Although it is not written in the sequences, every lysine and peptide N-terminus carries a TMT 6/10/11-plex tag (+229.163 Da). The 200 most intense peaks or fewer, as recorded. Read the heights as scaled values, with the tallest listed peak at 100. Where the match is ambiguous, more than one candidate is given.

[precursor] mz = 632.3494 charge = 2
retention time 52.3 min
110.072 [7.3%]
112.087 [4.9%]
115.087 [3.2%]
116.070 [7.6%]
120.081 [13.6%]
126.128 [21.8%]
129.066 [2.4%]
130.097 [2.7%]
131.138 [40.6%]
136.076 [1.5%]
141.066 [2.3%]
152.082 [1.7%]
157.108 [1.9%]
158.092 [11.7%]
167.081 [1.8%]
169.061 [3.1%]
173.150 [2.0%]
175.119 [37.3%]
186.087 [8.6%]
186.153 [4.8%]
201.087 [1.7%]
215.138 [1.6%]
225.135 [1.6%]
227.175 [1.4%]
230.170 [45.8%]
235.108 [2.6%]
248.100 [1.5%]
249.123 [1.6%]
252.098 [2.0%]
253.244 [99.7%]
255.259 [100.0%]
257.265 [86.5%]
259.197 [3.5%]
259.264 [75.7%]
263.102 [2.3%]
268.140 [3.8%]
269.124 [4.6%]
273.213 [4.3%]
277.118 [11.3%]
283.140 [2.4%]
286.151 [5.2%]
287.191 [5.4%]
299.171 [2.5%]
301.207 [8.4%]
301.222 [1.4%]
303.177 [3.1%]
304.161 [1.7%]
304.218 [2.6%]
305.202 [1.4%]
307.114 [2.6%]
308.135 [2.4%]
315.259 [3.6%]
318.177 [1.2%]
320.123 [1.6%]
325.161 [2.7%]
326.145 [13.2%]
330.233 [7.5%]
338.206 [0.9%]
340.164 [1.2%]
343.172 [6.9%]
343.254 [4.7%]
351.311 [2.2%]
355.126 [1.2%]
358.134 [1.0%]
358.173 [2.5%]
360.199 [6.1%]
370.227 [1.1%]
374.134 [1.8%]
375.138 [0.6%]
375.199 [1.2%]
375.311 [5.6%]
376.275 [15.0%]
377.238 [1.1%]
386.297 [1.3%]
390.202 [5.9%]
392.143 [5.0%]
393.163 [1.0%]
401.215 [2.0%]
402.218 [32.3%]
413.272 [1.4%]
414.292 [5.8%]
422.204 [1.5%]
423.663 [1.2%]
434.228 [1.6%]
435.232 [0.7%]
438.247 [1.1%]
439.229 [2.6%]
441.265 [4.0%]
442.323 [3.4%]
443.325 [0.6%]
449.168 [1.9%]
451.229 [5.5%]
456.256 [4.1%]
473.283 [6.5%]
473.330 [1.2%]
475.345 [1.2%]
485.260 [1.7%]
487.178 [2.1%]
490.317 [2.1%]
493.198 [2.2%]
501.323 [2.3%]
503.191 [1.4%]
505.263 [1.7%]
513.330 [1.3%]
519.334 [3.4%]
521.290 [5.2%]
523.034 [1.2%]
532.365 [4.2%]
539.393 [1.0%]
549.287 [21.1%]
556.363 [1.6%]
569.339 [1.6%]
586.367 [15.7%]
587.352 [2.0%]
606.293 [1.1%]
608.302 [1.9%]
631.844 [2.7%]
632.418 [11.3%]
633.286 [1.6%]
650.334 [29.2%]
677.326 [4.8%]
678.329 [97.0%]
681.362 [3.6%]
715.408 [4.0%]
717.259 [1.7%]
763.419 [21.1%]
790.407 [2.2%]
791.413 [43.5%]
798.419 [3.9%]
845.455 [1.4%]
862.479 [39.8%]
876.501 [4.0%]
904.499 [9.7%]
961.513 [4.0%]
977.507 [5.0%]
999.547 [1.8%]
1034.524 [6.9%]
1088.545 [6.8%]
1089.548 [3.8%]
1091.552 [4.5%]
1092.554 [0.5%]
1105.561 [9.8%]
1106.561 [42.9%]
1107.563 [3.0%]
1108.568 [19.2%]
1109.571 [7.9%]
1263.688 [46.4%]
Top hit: GDFELLGQR (99%)
PTMs: only the fixed ones; Elemental formula: C53[13C]4H91N14[15N]O17; Mass error: +1.6 ppm; Matched intensity: 45%; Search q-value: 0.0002; Source protein: Cupin type-1 domain-containing protein (KIW84_050644, A0A9D4WHZ2); Residues: 318-326
Marked peaks:
112.087 → immonium R-NH3
120.081 → immonium F
126.128 → reporter
131.138 → reporter
157.108 → y1-H2O
158.092 → y1-NH3
175.119 → y1
230.170 → tag ion
259.197 → a1
286.151 → y2-NH3
287.191 → b1
299.171 → internal LGQ
303.177 → y2
343.172 → y3-NH3
360.199 → y3
374.134 → internal DFE-H2O
375.138 → internal DFE-H2O iso1
390.202 → internal FEL
392.143 → internal DFE
402.218 → b2
456.256 → y4-NH3
473.283 → y4
521.290 → a3
549.287 → b3
569.339 → y5-NH3
586.367 → y5
650.334 → a4
678.329 → b4
715.408 → y6
763.419 → a5
791.413 → b5
845.455 → y7-NH3
862.479 → y7
876.501 → a6
904.499 → b6
961.513 → b7
977.507 → y8
1263.688 → p

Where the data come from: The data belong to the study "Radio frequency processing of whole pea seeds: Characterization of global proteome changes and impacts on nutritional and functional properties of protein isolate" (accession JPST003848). organism=Lathyrus oleraceus subsp. oleraceus. The sample: material: seed protein isolate. The peptides come from proteins digested with trypsin. Instrument = Q Exactive.